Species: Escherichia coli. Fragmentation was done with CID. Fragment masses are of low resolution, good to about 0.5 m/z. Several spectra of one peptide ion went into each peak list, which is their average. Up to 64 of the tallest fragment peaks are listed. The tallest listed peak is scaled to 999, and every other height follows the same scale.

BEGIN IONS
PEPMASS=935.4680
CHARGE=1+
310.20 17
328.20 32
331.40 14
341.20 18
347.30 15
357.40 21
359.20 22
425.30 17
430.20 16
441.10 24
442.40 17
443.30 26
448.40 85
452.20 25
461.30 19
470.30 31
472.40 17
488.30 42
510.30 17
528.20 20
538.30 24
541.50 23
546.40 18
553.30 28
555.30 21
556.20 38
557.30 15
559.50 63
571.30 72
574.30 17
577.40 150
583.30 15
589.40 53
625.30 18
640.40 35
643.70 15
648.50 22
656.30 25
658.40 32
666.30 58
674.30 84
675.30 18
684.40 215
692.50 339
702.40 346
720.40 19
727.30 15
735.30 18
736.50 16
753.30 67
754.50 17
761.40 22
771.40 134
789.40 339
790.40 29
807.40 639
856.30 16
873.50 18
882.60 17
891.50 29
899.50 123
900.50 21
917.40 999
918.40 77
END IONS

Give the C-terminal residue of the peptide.
That is lysine (K).

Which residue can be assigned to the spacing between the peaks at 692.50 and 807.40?
Measured gap 114.90 versus residue mass 115.03: a match to aspartate (D).

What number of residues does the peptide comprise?
Residue count: 8.

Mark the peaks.
448.40 = y4; 577.40 = y5; 692.50 = y6; 807.40 = y7; 702.40 = b6; 789.40 = b7; 470.30 = b4-H2O; 571.30 = b5-H2O; 684.40 = b6-H2O; 771.40 = b7-H2O; 674.30 = a6 or y6-H2O; 917.40 = precursor-H2O; 790.40 = b7 isotope

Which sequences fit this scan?
#1 KDDETLSK (0.99)

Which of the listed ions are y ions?
y4, y5, y6 and y7.

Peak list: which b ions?
b6 and b7.

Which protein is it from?
Phosphoglycerate kinase (pgk, P0A799), residues 120 to 127.